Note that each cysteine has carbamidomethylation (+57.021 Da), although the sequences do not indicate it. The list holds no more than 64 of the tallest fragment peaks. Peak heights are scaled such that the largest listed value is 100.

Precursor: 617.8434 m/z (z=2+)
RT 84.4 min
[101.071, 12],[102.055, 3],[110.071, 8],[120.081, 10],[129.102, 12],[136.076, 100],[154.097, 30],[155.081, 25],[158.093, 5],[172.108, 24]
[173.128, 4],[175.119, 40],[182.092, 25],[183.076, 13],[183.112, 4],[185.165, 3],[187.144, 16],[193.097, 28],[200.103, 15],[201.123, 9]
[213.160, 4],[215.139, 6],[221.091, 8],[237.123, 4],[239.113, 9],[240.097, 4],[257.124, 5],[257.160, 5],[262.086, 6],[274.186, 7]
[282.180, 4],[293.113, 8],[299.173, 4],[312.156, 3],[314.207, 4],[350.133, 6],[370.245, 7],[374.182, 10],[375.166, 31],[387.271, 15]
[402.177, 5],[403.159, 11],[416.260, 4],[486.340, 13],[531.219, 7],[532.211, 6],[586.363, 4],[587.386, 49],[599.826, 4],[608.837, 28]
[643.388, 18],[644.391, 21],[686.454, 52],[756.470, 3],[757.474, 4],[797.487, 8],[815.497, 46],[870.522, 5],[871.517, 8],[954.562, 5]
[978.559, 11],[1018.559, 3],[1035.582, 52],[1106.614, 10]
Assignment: QAGYEVTVLVR (0.99)
Formula: C55H91N15O17
Monoisotopic mass: 1233.6717 Da
Precursor mass error: +0.4 ppm
Cleavages seen: 10 of 10
Source protein: Flavin reductase (NADPH) (BLVRB, P30043)
Protein positions: 25-35
Taxon: Homo sapiens
Neutral mass: 1233.672 Da
Residues whose order the peaks leave open: none
Peak assignments: 101.071 (a(1)), 102.055 (imm(E)), 136.076 (imm(Y)), 158.093 (y(1)-17), 172.108 (a(2)), 173.128 (int(VT-28)), 175.119 (y(1)), 182.092 (b(2)-18), 183.076 (b(2)-17), 183.112 (int(VT-18)), 185.165 (int(VL-28)), 193.097 (int(GY-28)), 200.103 (b(2)), 201.123 (int(VT)), 213.160 (int(VL)), 221.091 (int(GY)), 239.113 (b(3)-18), 240.097 (b(3)-17), 257.124 (b(3)), 257.160 (y(2)-17), 274.186 (y(2)), 293.113 (int(YE)), 314.207 (int(TVL)), 350.133 (int(GYE)), 370.245 (y(3)-17), 387.271 (y(3)), 402.177 (b(4)-18), 403.159 (b(4)-17), 486.340 (y(4)), 531.219 (b(5)-18), 587.386 (y(5)), 608.837 (precursor-18^2), 686.454 (y(6)), 797.487 (y(7)-18), 815.497 (y(7)), 978.559 (y(8)), 1018.559 (y(9)-17), 1035.582 (y(9)), 1106.614 (y(10))

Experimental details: The sample material stems from Homo sapiens. Experimental condition: material: peripheral blood mononuclear cells; treatment: inflammatory stimulation plus dexamethasone; extract: cytoplasmic proteins. Ions fragmented via HCD.